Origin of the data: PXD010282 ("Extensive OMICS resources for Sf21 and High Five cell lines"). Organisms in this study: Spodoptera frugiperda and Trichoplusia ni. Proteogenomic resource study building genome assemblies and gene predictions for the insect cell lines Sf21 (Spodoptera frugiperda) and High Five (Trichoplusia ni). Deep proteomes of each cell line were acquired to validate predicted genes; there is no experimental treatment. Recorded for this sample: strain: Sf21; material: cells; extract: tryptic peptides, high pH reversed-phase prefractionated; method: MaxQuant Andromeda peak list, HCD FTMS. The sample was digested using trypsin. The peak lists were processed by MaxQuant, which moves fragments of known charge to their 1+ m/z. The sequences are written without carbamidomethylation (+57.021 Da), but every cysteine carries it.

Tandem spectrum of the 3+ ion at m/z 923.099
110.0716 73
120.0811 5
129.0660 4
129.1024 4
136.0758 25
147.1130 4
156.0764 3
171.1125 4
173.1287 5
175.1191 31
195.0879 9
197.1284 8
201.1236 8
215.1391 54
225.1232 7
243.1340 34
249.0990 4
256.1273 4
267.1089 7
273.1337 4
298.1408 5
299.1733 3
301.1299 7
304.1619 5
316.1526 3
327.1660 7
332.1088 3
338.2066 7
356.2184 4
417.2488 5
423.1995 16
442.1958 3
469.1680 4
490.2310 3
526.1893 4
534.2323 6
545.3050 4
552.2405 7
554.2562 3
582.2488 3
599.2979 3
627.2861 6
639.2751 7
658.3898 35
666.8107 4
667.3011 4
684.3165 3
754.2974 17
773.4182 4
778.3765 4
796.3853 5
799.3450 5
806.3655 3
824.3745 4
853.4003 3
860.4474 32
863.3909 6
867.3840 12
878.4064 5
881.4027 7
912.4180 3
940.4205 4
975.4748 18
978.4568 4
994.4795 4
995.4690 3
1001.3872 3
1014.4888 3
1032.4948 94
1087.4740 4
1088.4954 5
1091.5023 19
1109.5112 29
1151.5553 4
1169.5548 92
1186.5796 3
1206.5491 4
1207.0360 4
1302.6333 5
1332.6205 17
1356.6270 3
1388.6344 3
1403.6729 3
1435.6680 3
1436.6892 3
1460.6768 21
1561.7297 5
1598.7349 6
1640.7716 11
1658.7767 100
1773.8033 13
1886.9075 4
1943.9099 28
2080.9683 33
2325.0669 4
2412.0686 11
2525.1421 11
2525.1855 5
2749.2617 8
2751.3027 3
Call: EIISDEHGIDPTGAYHGDSDLQLER
Est. probability: 0.99
Other possibilities: n/a
Elemental formula: C117H179N33O45
Backbone bonds with an ion: 20 of 24
Measured neutral mass: 2766.275 Da
Peptide ends: one end was not made by the enzyme
Residues the ladder does not order: E1-I2, S4-E6, G13-A14
Matched peaks: y1 = 175.1191; y2 = 304.1619; y3 = 417.2488; y4 = 545.3050; y5 = 658.3898; y6 = 773.4182; y7 = 860.4474; y8 = 975.4748; y9 = 1032.4948; y10 = 1169.5548; y11 = 1332.6205; y11++ = 666.8107; y13 = 1460.6768; y14 = 1561.7297; y15 = 1658.7767; y16 = 1773.8033; y18 = 1943.9099; y19 = 2080.9683; y22 = 2412.0686; y23 = 2525.1421; b2 = 243.1340; b3 = 356.2184; b7 = 824.3745; b8 = 881.4027; b9 = 994.4795; b10 = 1109.5112; b14 = 1435.6680; b15 = 1598.7349; y9-H2O = 1014.4888; y15-H2O = 1640.7716; y16-H2O++ = 878.4064; b2-H2O = 225.1232; b3-H2O = 338.2066; b7-H2O = 806.3655; b8-H2O = 863.3909; b10-H2O = 1091.5023; a2 = 215.1391; a7 = 796.3853; a8 = 853.4003; internal GA = 129.0660; internal GI = 171.1125; internal IS-CO = 173.1287; internal HG = 195.0879; internal IS = 201.1236; internal EH-H2O = 249.0990; internal PTG = 256.1273; internal EH = 267.1089; internal YH-CO = 273.1337; internal ISD-H2O = 298.1408; internal YH = 301.1299; internal ISD = 316.1526; internal PTGA = 327.1660; internal SDE = 332.1088; internal HGID = 423.1995; internal SDEH = 469.1680; internal PTGAY = 490.2310; internal PTGAYH = 627.2861; imm H = 110.0716; imm Y = 136.0758